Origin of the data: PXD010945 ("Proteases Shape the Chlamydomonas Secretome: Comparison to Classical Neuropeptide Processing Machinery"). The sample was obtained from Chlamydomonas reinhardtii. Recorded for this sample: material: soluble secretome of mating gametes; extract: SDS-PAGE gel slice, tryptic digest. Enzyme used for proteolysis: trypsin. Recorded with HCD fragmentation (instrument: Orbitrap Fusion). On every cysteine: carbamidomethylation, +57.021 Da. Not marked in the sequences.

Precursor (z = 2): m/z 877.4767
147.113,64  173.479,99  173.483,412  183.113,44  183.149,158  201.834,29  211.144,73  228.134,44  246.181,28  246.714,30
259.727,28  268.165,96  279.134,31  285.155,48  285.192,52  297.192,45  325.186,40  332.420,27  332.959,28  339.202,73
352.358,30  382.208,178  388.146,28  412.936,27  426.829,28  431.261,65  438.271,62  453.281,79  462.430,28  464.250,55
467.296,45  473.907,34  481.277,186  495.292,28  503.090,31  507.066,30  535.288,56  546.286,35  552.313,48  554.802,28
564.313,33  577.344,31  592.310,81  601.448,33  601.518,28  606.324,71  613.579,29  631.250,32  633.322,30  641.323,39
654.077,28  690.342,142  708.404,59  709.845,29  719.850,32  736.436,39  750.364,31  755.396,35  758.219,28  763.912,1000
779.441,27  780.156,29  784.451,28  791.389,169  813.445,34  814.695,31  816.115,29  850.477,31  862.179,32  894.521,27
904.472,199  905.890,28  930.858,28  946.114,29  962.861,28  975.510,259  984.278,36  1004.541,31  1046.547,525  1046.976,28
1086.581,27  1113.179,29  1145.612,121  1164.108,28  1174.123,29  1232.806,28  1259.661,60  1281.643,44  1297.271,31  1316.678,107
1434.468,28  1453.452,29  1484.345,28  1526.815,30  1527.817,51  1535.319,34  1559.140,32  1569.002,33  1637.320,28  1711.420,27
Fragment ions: y1 +K (147.113) | y2 +V (246.181) | y4 +NA (431.261) | y5 +D (546.286) | y6 +S (633.322) | y7 +G (690.342) | y8 +T (791.389) | y9 +L (904.472) | y10 +A (975.510) | y11 +A (1046.547) | y12 +V (1145.612) | y13 +N (1259.661) | y14 +G (1316.678) | y16 +PL (1526.815) | y16++ (763.912) | y17++ +V (813.445) | b3 +AGV (228.134) | b4 +P (325.186) | b5 +L (438.271) | b6 +G (495.292) | b8 +NV (708.404) | b9 +A (779.441) | b10 +A (850.477) | y16-NH3++ (755.396) | b7-NH3 (592.310) | a4 (297.192) | a6 (467.296) | internal PL-CO (183.149) | internal PL (211.144) | internal PLG (268.165) | internal LGN (285.155) | internal PLGN (382.208) | internal SDNA (388.146) | internal PLGNV (481.277) | internal PLGNVA (552.313) | y16 iso1 (1527.817)
Likeliest peptide: AGVPLGNVAALTGSDNAVK
Certainty: 0.99
PTMs: none | Molecular formula: C75H128N22O26 | Calculated monoisotopic mass: 1752.9370 Da | Precursor mass error: +1.0 ppm | Intensity explained: 62% | Cleavages seen: 16 of 18